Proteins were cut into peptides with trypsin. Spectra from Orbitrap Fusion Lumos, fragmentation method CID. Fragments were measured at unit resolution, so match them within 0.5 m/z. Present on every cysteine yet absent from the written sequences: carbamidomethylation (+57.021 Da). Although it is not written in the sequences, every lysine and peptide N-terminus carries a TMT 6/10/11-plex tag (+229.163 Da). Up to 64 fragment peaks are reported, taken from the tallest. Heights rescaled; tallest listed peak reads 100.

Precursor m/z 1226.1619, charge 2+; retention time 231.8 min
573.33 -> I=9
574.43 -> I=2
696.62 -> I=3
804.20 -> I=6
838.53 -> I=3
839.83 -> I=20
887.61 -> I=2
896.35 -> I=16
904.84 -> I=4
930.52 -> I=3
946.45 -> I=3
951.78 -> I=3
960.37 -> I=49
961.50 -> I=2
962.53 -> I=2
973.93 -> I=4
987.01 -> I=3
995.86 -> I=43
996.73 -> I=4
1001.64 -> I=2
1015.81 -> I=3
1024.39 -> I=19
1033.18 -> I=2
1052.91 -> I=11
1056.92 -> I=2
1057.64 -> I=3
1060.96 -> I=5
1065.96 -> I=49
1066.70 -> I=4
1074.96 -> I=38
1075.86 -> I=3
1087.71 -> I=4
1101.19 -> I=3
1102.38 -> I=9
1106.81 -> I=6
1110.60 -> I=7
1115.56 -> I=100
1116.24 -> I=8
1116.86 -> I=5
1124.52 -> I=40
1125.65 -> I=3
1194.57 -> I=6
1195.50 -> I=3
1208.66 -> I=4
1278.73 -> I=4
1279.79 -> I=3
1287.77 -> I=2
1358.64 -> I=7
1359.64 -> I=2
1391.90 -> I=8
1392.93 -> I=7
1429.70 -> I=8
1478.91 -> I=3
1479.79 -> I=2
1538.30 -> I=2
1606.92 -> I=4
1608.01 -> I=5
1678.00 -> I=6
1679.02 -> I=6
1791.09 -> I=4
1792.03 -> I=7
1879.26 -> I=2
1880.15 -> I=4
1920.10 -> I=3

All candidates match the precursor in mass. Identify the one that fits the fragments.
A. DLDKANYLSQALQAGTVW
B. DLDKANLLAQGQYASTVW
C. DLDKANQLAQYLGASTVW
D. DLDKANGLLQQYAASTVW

DLDKANYLSQALQAGTVW (A). Number of matched b and y ions: 21 for A, 9 for B, 10 for C and 9 for D.

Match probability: 0.99
Interpreted peaks:
573.33,b3
574.43,b3 13C
839.83,b11^2
896.35,b12^2
930.52,b4
960.37,b13^2
995.86,b14^2
1001.64,b5
1024.39,b15^2
1074.96,b16^2
1087.71,a6
1115.56,b6
1124.52,b17^2
1278.73,b7
1279.79,b7 13C
1391.90,b8
1392.93,b8 13C
1478.91,b9
1479.79,b9 13C
1606.92,b10
1678.00,b11
1679.02,b11 13C
1791.09,b12